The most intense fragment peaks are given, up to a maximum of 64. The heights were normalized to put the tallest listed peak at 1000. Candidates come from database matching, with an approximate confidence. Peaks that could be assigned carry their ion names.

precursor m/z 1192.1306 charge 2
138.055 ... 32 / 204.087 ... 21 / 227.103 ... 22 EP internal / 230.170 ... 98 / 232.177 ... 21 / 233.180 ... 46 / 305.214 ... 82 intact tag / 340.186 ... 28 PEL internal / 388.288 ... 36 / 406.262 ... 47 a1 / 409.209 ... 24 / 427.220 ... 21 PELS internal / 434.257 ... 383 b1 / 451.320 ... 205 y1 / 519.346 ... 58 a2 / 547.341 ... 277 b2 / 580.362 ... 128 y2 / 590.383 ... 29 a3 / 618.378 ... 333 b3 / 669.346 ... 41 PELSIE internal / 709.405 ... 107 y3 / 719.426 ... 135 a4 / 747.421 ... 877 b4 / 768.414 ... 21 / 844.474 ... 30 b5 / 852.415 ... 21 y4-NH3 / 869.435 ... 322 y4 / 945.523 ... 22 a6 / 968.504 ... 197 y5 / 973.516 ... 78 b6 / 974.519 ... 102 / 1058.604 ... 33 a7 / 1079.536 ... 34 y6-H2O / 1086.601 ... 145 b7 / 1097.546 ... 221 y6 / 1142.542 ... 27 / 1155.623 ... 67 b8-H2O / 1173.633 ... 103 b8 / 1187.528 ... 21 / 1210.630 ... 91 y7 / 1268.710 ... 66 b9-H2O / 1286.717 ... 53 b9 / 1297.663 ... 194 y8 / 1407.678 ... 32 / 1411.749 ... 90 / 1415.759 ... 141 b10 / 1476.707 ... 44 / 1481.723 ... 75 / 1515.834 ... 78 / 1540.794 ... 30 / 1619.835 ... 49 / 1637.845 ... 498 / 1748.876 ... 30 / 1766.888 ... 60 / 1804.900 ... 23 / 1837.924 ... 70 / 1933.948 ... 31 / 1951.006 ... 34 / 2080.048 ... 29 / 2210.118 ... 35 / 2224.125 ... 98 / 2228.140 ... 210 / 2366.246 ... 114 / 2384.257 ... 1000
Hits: {"(+304.21)-EIAEPELSIEVC(+57.02)EEK(+304.21)": "confident, 99%"}
Formula: C91[13C]14H173N19[15N]4O36S | Intensity explained: 60% | Bond coverage: 14 of 14 | Source protein: Cytoskeleton-associated protein 5 (Ckap5, A0A8I6ALB1) | Protein positions: 581-595 | Species: Rattus norvegicus | Precursor neutral mass: 2382.247 Da | Residues the ladder does not order: none

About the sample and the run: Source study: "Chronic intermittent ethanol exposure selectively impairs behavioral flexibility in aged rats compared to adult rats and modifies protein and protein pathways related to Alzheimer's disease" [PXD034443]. Species sampled: Rattus norvegicus. Experimental condition: material: hippocampus; time: young adult (8 weeks old at start); tmt mix: ethanol gavage and water gavage rats; fraction: 11. The enzyme used for digestion was trypsin. The instrument used was Q Exactive HF.